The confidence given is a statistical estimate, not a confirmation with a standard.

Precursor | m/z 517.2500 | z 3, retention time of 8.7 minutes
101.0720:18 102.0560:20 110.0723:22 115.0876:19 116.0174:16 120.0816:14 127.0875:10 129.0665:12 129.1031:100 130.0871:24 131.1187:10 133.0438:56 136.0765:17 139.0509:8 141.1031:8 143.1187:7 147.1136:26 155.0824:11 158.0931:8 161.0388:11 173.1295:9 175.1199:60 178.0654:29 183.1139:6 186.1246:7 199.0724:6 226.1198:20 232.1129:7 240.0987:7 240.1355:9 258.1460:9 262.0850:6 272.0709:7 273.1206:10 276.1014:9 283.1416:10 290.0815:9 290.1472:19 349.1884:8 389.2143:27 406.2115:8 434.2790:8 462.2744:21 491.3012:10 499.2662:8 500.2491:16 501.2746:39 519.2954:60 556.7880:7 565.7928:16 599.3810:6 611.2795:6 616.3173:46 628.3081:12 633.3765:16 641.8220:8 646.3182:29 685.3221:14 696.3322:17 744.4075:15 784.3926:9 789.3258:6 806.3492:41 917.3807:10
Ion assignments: 175.1199 -> y1 +R | 290.1472 -> y2 +D | 389.2143 -> y3 +V | 646.3182 -> y5 +EQ | 806.3492 -> y6 +C[+57.0215] | 186.1246 -> b2 +KG | 349.1884 -> b3 +Y | 462.2744 -> b4 +L | 519.2954 -> b5 +G | 744.4075 -> b7 +PQ | 158.0931 -> y1-NH3 | 273.1206 -> y2-NH3 | 499.2662 -> y4-H2O | 500.2491 -> y4-NH3 | 628.3081 -> y5-H2O | 789.3258 -> y6-NH3 | 917.3807 -> y7-NH3 | 434.2790 -> a4 | 491.3012 -> a5 | 283.1416 -> int. GPQ | 101.0720 -> immonium Q | 102.0560 -> immonium E | 133.0438 -> immonium C(cam) | 136.0765 -> immonium Y
Leading candidate: KGYLGPQC[+57.0215]EQVDR (90%)
Mods: carbamidomethylation on C8; Mass error: -4.7 ppm; Explained intensity: 44%; Backbone bonds with an ion: 9 of 12; Precursor neutral mass: 1548.728 Da

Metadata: The material is from Homo sapiens. Cell culture supernatants (secretome) of IL-1beta stimulated HUVECs were digested and analysed by shotgun LC-MS/MS on a Q Exactive orbitrap. Sample conditions: strain: HUVEC (primary human umbilical vein endothelial cells); material: cell culture supernatant (secretome); treatment: interleukin-1 beta; method: shotgun LC-MS/MS, Q Exactive. Enzyme used for proteolysis: trypsin. Fragmentation method: HCD.